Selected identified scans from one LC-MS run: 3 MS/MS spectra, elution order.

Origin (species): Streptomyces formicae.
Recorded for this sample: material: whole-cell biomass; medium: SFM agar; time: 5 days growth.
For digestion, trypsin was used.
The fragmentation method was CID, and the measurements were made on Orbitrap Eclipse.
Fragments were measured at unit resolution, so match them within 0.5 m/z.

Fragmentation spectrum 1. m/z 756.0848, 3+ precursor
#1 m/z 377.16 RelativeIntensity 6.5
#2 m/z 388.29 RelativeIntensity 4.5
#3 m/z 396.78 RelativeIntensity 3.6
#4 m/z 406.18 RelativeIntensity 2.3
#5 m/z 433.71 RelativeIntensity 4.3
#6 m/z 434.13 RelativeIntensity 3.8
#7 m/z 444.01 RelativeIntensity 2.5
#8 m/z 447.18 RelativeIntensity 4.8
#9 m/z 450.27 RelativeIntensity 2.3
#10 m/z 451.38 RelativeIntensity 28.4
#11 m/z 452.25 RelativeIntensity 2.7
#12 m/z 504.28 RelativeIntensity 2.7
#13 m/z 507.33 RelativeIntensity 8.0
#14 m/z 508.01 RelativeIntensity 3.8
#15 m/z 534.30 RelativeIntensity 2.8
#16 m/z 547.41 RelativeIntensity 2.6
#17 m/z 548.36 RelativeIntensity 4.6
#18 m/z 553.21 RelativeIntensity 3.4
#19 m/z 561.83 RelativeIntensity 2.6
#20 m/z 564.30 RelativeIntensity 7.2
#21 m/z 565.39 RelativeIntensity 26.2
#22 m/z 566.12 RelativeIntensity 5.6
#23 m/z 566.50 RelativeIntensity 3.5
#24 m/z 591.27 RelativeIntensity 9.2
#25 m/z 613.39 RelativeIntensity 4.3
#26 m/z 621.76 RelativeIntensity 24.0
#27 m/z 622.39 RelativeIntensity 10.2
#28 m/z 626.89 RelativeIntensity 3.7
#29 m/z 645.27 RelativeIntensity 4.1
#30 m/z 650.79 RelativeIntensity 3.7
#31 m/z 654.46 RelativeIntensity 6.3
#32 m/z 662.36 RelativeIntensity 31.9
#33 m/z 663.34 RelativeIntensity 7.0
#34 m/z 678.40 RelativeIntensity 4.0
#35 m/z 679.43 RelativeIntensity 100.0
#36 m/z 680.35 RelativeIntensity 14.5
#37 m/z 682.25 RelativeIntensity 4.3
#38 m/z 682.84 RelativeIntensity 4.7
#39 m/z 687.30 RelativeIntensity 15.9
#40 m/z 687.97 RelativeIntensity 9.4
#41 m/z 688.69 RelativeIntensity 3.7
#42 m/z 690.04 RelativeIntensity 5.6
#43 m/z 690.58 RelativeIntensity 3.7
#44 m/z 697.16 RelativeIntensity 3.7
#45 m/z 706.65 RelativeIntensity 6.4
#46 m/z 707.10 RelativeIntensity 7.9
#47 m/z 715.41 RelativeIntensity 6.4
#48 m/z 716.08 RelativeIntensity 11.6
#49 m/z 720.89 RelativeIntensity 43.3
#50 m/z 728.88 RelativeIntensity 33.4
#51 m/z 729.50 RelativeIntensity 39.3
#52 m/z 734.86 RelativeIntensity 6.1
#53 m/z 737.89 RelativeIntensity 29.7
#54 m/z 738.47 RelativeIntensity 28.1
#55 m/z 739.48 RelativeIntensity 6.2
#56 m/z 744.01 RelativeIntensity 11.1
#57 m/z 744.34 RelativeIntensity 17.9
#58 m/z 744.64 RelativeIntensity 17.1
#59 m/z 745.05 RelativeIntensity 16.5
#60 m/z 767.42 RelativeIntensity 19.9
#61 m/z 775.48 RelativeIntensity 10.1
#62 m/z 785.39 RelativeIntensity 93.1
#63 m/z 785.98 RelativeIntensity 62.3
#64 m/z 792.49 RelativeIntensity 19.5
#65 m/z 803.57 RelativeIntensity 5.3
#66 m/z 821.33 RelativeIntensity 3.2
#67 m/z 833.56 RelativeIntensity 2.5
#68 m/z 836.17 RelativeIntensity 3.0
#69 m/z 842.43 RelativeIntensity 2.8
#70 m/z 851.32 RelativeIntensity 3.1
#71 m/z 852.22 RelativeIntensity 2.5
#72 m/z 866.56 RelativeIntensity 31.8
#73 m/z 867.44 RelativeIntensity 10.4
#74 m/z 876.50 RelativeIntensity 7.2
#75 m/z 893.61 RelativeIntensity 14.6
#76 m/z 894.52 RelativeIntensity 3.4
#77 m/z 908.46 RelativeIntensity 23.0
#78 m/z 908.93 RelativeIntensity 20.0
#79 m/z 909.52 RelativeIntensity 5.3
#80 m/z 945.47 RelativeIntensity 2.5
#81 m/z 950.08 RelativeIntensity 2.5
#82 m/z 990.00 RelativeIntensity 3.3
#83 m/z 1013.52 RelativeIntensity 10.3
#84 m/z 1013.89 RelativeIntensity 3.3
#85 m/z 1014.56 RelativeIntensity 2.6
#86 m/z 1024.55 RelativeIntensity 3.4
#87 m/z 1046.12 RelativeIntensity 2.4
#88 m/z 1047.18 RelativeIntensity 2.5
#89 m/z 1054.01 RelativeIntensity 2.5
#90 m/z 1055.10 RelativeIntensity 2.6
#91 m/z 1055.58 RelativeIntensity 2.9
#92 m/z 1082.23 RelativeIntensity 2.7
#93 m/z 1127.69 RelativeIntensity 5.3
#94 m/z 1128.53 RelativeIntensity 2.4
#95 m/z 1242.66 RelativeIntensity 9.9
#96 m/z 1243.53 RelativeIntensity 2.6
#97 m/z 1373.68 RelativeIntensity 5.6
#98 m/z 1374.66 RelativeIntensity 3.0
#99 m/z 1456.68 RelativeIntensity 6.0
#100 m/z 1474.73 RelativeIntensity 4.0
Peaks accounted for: y1 at 451.38 | y1 13C at 452.25 | y2-H2O at 547.41 | y2-NH3 at 548.36 | b7++ at 564.30 | y2 at 565.39 | b8++ at 621.76 | b3 at 654.46 | y3-NH3 at 662.36 | y3-NH3 13C at 663.34 | y3 at 679.43 | y3 13C at 680.35 | b9++ at 687.30 | b10-H2O++ at 728.88 | b10++ at 737.89 | b4 at 767.42 | y4-NH3 at 775.48 | b11-H2O++ at 785.39 | y4 at 792.49 | b5 at 866.56 | b5 13C at 867.44 | y5-NH3 at 876.50 | y5 at 893.61 | y5 13C at 894.52 | b13++ at 908.46 | b6 at 1013.52 | y6 at 1024.55 | b7 at 1127.69 | b7 13C at 1128.53 | b8 at 1242.66 | b8 13C at 1243.53 | b9 at 1373.68 | b9 13C at 1374.66 | b10 at 1474.73
Proposed sequence: [TMTpro]-TFTIVFNDMTINNK[TMTpro] - 0.99
Modified residues: a TMTpro tag on the N-terminus and a TMTpro tag on K14; Calculated mass: 2265.2324 Da; Error: +0.1 ppm; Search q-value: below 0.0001; Observed mass: 2265.233 Da; Residues the ladder does not order: T1-T3

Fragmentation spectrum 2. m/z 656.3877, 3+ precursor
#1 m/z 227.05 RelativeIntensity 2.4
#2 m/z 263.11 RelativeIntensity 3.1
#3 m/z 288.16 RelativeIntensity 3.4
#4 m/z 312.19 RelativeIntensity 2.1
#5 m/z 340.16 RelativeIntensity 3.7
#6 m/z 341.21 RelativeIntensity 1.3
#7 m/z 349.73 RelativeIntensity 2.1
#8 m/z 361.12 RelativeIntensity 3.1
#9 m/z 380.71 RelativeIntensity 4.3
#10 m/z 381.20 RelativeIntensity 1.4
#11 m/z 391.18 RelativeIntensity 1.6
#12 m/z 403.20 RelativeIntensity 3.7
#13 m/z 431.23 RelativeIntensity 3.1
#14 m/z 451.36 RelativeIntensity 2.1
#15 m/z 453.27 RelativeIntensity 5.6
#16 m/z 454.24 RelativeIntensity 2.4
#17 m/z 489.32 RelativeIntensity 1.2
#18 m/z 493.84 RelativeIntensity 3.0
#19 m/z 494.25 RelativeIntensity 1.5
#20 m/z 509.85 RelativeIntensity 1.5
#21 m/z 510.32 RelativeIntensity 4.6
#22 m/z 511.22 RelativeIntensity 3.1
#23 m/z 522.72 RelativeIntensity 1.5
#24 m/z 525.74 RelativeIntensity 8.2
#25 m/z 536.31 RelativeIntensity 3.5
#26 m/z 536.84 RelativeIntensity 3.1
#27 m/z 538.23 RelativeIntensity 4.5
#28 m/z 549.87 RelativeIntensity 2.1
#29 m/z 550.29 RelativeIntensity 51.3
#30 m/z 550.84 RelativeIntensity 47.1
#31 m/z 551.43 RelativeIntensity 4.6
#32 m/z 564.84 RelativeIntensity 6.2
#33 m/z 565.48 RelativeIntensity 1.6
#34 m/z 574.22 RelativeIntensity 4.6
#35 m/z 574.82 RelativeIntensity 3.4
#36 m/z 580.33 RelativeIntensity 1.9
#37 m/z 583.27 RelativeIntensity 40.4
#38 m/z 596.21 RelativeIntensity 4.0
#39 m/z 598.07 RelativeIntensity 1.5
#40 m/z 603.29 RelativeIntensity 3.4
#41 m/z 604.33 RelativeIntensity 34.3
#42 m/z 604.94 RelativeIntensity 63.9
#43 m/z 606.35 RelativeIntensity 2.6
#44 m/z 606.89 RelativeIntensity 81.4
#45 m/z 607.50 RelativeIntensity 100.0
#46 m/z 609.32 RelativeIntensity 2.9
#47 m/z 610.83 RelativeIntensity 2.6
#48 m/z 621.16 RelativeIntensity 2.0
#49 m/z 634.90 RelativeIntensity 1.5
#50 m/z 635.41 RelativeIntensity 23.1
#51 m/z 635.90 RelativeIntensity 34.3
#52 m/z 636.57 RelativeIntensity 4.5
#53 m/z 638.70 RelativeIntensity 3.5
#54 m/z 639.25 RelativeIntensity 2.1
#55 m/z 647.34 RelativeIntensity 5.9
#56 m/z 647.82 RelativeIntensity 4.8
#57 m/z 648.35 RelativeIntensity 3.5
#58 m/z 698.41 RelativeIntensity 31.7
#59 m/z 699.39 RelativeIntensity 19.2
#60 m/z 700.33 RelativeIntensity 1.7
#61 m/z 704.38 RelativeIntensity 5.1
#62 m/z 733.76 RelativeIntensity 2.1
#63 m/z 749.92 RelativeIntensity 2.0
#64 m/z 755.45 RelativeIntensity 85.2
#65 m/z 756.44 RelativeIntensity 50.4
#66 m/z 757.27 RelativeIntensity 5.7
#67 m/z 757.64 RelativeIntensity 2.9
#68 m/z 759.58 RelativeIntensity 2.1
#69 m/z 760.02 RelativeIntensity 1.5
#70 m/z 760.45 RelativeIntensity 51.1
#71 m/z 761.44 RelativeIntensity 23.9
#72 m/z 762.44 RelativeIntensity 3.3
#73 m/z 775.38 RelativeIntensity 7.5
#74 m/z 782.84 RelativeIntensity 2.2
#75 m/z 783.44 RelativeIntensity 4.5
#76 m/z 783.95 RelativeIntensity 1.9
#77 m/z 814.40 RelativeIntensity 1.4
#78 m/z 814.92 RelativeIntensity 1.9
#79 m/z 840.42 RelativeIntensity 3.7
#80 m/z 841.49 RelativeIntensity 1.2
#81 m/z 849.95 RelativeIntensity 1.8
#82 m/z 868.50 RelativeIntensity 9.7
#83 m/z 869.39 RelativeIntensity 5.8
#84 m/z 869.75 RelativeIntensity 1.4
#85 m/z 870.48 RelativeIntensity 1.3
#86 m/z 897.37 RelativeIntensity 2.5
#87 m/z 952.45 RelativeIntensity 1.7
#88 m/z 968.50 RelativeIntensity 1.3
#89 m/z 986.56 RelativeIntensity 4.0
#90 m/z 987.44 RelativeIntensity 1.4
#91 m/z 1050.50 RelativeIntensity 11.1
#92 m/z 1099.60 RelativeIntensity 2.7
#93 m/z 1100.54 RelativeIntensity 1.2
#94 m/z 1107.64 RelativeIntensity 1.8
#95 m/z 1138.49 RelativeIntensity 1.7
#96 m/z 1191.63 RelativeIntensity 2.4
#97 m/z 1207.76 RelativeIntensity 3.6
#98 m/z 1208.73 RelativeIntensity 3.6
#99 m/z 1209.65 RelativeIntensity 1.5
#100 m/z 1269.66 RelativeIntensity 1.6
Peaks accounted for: y2 at 288.16 | y6++ at 349.73 | y3 at 403.20 | b8++ at 550.29 | y11++ at 604.33 | b9++ at 606.89 | b10++ at 635.41 | b4 at 647.34 | y6 at 698.41 | y7 at 755.45 | y7 13C at 756.44 | b5 at 760.45 | b5 13C at 761.44 | y8 at 868.50 | y8 13C at 869.39 | b7 at 986.56 | b7 13C at 987.44 | b8 at 1099.60 | b8 13C at 1100.54 | y11 at 1207.76
Proposed sequence: [TMTpro]-AGDVIPEILGPVVDLR - 0.99
Modified residues: a TMTpro tag on the N-terminus; Calculated mass: 1966.1424 Da; Error: -0.6 ppm; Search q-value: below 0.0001; Observed mass: 1966.141 Da; Residues the ladder does not order: A1-V4, P6-E7, P11-V13, L15-R16

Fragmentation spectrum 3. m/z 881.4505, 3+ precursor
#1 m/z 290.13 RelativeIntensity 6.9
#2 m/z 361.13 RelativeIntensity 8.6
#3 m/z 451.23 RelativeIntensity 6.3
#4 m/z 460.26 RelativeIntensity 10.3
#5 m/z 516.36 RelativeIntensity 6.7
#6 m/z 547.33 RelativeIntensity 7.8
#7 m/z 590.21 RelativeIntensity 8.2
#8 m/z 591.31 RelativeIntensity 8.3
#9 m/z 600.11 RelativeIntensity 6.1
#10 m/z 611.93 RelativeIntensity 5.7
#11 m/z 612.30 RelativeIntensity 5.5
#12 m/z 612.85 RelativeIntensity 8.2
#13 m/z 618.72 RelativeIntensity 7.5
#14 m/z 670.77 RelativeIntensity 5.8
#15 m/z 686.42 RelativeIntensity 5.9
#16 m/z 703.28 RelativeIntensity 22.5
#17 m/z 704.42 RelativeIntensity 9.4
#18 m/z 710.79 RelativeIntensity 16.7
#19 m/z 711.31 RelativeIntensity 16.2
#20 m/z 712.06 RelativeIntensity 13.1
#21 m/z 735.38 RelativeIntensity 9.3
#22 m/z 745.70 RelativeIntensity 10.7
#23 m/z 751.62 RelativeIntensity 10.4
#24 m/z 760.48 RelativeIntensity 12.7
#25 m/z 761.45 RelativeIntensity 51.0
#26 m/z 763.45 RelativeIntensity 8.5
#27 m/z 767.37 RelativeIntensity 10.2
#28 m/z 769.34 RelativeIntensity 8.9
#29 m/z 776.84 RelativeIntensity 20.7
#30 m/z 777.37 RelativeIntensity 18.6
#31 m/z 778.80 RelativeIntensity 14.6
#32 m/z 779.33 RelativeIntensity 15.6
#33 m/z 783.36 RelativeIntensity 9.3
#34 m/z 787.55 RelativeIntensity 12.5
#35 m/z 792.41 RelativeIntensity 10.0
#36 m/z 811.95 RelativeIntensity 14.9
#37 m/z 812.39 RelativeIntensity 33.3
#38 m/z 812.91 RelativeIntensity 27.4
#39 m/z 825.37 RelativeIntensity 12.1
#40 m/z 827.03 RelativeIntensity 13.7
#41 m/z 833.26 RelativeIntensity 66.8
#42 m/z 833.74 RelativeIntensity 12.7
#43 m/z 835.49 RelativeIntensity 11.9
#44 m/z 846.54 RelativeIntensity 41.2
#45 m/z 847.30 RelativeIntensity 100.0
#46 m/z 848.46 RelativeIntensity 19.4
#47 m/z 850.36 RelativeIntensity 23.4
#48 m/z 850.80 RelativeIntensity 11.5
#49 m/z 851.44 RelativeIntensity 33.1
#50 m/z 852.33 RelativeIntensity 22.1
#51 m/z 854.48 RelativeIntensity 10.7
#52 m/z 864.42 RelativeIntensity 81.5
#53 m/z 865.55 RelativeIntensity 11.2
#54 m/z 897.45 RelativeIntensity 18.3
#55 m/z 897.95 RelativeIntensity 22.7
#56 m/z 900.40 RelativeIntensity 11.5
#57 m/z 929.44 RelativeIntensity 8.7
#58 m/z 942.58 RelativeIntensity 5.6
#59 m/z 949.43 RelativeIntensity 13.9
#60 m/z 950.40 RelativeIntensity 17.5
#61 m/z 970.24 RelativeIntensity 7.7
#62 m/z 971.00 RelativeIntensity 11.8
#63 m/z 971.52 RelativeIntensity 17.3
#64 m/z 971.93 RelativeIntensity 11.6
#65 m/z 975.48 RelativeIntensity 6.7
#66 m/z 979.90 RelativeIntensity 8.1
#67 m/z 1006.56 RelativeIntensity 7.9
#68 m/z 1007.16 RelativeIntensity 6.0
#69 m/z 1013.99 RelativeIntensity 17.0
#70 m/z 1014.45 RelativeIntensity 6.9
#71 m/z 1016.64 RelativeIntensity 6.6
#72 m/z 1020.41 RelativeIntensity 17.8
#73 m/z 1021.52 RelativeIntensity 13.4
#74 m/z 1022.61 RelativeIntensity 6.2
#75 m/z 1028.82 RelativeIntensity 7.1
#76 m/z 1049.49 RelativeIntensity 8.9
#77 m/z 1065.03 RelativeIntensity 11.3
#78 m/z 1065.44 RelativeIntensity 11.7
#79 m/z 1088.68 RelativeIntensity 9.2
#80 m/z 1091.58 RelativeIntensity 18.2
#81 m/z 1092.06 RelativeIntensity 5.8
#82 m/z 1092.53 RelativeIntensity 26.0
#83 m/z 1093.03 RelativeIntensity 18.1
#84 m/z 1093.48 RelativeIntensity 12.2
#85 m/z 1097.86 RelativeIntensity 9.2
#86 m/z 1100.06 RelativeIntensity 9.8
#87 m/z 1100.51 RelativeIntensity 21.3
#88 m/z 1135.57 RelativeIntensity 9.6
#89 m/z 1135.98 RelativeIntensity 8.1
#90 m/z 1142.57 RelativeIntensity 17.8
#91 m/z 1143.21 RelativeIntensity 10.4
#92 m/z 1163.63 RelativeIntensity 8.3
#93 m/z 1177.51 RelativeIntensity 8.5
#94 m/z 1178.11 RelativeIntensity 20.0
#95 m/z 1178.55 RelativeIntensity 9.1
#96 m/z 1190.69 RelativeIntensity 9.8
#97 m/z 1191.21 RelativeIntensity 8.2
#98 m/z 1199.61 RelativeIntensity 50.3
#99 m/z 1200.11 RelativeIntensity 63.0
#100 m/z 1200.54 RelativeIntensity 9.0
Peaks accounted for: y2 at 290.13 | y3 at 361.13 | y4 at 460.26 | y6 at 703.28 | y6 13C at 704.42 | y13++ or b11-H2O++ at 710.79 | b12-H2O++ or y14-H2O++ at 767.37 | y14++ or b12++ at 776.84 | b13++ at 812.39 | b14++ at 847.30 | y7 at 850.36 | y8 at 949.43 | y9 at 1020.41 | y9 13C at 1021.52 | b8 or y10 at 1091.58 | b18++ at 1092.06
Proposed sequence: [TMTpro]-LTVSGDDVMSEIAAVFNEVADR - 0.90
Modified residues: a TMTpro tag on the N-terminus; Calculated mass: 2641.3230 Da; Error: +2.5 ppm; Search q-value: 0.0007; Observed mass: 2641.330 Da; Residues the ladder does not order: L1-A13, N17-E18, D21-R22